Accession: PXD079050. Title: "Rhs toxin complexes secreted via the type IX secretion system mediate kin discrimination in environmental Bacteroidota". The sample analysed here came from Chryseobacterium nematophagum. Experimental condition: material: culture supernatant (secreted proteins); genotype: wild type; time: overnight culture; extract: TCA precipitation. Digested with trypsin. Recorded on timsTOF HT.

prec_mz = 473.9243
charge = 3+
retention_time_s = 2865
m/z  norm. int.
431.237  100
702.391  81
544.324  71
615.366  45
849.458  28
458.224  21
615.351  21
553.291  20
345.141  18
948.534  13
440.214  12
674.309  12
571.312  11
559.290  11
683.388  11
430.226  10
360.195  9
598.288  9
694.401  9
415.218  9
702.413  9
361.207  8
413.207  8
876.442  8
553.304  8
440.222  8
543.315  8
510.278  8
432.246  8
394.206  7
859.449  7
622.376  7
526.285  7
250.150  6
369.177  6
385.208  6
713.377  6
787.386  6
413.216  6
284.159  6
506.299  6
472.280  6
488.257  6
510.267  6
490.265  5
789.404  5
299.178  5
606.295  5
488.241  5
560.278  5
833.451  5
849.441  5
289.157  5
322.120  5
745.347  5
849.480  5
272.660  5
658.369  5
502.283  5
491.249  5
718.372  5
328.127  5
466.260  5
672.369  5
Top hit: LTGDALFSAIAANR (0.99)
Mods: none | Molecular formula: C62H102N18O20 | Precursor mass error: -0.5 ppm | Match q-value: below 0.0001 | Neutral mass: 1418.751 Da
Labelled peaks: y5++ at 272.660; y2 at 289.157; int(TGDA) at 345.141; y3 at 360.195; b4-H2O at 369.177; a5 at 430.226; y4 at 431.237; b5-H2O at 440.214; b5 at 458.224; a6 at 543.315; y5 at 544.324; b6-H2O at 553.304; b6 at 571.312; y6 at 615.351; y7 at 702.391; b7 at 718.372; b8-H2O at 787.386; y8 at 849.458; b9 at 876.442